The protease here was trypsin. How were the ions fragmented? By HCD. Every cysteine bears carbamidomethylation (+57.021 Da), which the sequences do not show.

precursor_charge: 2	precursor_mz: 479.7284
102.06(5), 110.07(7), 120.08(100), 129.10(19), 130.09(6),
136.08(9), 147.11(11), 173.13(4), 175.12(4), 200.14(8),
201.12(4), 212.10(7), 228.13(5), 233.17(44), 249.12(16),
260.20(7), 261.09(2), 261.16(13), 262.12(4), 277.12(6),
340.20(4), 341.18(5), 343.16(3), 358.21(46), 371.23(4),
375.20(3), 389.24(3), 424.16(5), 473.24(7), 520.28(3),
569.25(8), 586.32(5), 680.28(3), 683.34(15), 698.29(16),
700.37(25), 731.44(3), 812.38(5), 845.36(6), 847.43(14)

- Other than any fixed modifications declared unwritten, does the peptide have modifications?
  Nope.

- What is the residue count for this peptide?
  It contains 7 residues.

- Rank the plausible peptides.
  LFEFCSR
P(correct): 95%

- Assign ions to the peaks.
  175.12: y1 | 569.25: y4 | 698.29: y5 | 845.36: y6 | 261.16: b2 | 680.28: y5-18 | 233.17: a2 | 249.12: internal-FE-28 | 277.12: internal-FE | 102.06: imm. E | 120.08: imm. F

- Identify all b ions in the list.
  b2.